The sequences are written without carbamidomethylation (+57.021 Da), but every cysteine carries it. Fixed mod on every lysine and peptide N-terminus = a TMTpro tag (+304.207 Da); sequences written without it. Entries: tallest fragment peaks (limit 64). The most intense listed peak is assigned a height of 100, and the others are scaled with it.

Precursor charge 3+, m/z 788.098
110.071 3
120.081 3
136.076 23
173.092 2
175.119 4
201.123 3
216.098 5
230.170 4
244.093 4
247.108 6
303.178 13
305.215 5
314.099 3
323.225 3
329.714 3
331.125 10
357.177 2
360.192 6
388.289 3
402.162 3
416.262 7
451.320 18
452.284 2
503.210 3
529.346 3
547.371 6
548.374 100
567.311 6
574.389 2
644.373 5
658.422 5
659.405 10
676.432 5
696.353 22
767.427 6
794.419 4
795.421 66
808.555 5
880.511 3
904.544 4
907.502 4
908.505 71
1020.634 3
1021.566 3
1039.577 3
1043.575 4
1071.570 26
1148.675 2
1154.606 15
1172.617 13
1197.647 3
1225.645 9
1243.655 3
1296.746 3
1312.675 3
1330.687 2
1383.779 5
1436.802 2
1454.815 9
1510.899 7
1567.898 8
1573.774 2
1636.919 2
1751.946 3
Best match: FDEVLYTASQDLQPK
How sure: 99%
Theoretical neutral mass: 2361.2713 Da
Bond coverage: 14 of 14
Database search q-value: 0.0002
Measured neutral mass: 2361.272 Da
Interpreted peaks:
110.071 3 n/a
120.081 3 imm(F)
136.076 23 imm(Y)
173.092 2 internal-TA
175.119 4 n/a
201.123 3 n/a
216.098 5 internal-SQ
230.170 4 n/a
244.093 4 internal-QD
247.108 6 n/a
303.178 13 n/a
305.215 5 tag ion
314.099 3 n/a
323.225 3 n/a
329.714 3 n/a
331.125 10 internal-SQD
357.177 2 internal-QDL
360.192 6 n/a
388.289 3 n/a
402.162 3 internal-ASQD
416.262 7 n/a
451.320 18 y_1
452.284 2 b_1
503.210 3 n/a
529.346 3 n/a
547.371 6 n/a
548.374 100 y_2
567.311 6 b_2
574.389 2 n/a
644.373 5 n/a
658.422 5 y_3-18
659.405 10 y_3-17
676.432 5 y_3
696.353 22 b_3
767.427 6 a_4
794.419 4 n/a
795.421 66 b_4
808.555 5 n/a
880.511 3 a_5
904.544 4 y_5
907.502 4 n/a
908.505 71 b_5
1020.634 3 n/a
1021.566 3 n/a
1039.577 3 n/a
1043.575 4 a_6
1071.570 26 b_6
1148.675 2 n/a
1154.606 15 b_7-18
1172.617 13 b_7
1197.647 3 n/a
1225.645 9 b_8-18
1243.655 3 b_8
1296.746 3 n/a
1312.675 3 b_9-18
1330.687 2 b_9
1383.779 5 n/a
1436.802 2 n/a
1454.815 9 n/a
1510.899 7 n/a
1567.898 8 n/a
1573.774 2 b_11
1636.919 2 n/a
1751.946 3 n/a

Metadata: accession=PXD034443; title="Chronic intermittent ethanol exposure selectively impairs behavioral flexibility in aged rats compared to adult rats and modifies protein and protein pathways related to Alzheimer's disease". The sample is from Rattus norvegicus. Young adult (8 weeks) and aged (70 weeks) rats received ethanol or water by gavage every other day ten times, then were tested for spatial memory and behavioral flexibility. Hippocampal proteomes and phosphoproteomes were compared between ethanol- and water-treated rats within each age group using TMTpro multiplexing, with one plex per age group fractionated into many runs. The sample was digested using trypsin. MS/MS acquired on Q Exactive HF.